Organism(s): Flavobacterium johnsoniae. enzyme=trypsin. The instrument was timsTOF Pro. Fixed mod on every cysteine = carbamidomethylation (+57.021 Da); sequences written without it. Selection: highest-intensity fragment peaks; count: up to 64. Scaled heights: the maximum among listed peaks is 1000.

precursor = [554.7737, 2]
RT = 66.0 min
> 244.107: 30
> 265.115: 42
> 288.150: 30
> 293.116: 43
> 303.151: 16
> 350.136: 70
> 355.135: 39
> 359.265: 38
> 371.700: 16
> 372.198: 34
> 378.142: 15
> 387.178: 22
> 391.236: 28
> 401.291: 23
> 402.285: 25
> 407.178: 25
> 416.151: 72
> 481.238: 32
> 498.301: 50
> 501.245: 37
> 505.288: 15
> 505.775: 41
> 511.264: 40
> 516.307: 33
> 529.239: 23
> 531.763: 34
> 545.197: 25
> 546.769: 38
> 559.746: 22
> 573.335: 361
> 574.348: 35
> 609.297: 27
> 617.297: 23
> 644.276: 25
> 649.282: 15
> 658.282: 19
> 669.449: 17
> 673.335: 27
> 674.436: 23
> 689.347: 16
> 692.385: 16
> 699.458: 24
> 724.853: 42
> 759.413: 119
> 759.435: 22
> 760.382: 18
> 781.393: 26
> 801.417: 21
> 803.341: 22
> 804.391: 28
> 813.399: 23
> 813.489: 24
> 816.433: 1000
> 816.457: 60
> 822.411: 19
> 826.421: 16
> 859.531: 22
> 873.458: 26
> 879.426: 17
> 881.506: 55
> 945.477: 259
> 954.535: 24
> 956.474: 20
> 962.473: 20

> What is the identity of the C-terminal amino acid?
That is arginine (R).

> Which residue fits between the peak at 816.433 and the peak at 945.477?
Peak-to-peak difference 129.044; matches glutamate (E), residue mass 129.043.

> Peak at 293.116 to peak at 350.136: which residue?
The gap equals 57.020 and corresponds to glycine (G), which has a residue mass of 57.021.

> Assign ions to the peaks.
y3 +ILR = 401.291 | y4 +D = 516.307 | y5 +G = 573.335 | y6 +W = 759.413 | y7 +G = 816.433 | y8 +E = 945.477 | b2 +YE = 293.116 | b3 +G = 350.136 | y4-H2O = 498.301 | y6-NH3(2+) = 371.700 | b7-H2O = 803.341 | a2 = 265.115 | int GW = 244.107

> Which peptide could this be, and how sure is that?
YEGWGDILR
ID confidence: 0.99
Close rivals: -

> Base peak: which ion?
The peak at m/z 816.433 is the ion y7, which here means the last 7 residues (GWGDILR), charge 1+.

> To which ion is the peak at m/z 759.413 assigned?
The ion y6 accounts for m/z 759.413: the last 6 residues (WGDILR), charge 1+.

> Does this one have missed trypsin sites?
No, none.

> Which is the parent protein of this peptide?
Fused isobutyryl-CoA mutase (icmF, A0A1J7CIH4), residues 568 to 576.